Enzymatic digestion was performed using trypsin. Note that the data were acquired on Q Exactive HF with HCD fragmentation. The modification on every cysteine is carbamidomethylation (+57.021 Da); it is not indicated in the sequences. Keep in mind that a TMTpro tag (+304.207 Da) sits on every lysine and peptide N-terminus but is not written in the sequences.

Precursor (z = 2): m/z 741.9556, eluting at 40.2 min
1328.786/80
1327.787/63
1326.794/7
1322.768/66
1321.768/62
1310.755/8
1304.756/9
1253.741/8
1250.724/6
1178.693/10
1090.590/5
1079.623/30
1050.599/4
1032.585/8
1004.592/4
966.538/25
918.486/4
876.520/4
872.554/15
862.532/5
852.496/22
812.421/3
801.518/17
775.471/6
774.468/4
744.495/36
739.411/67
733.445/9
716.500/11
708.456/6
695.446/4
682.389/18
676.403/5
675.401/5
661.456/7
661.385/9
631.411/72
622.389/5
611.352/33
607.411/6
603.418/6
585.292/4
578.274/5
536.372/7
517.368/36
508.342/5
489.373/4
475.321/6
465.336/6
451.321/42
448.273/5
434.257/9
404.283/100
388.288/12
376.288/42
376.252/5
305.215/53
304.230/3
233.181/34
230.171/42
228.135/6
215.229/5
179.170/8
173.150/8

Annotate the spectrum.
int LN at 228.135, tag ion at 305.215, a1 at 376.288, b1 at 404.283, y1 at 451.321, a2 at 489.373, b2 at 517.368, a3 at 603.418, y2 at 611.352, b3 at 631.411, y3 at 682.389, a4 at 716.500, parent-NH3++ at 733.445, y4 at 739.411, b4 at 744.495, b5 at 801.518, y5 at 852.496, b6 at 872.554, y6 at 966.538, a7 at 1004.592, b7 at 1032.585, y7 at 1079.623

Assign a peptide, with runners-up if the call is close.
{"VLNIGACK": "99%"}

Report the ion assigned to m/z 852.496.
Identity of m/z 852.496: y5 - the last 5 residues (IGACK), charge 1+.